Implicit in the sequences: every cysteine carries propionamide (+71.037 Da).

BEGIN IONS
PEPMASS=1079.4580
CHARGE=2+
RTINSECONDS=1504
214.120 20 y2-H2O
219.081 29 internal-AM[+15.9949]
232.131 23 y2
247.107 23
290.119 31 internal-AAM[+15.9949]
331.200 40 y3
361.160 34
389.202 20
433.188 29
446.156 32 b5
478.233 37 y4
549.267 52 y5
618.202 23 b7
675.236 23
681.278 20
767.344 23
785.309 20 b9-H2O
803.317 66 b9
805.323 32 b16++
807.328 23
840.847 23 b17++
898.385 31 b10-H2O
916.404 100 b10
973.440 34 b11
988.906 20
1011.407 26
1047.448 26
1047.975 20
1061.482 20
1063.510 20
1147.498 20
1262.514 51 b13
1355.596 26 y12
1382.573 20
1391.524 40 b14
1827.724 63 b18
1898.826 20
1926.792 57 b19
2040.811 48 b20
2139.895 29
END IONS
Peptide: AGDSDGDGKIGCDEFAAM[+15.9949]VNV
Confidence: 99%
Elemental formula: C87H136N24O36S2
Theoretical neutral mass: 2156.8990 Da
Error: +1.1 ppm
Bond coverage: 12 of 20
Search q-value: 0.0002
Species: Dicentrarchus labrax
Measured neutral mass: 2156.901 Da
Residues whose order the peaks leave open: A1-D5, G6-D7, G8-K9, C12-D13, F15-A16

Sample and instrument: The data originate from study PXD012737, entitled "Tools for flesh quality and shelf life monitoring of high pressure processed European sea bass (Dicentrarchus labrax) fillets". Sample organism: Dicentrarchus labrax. Myofibrillar (Tris/DTT/SDS) or sarcoplasmic (Tris) muscle extracts, acrylamide alkylation, short-GeLC in-gel trypsin digestion, C18 cleanup; nanoLC ChromXP C18 45 min gradient, TripleTOF 5600, IDA library of pooled mixture then SWATH per pool. The peptides result from digestion with trypsin. The instrument was TripleTOF 5600.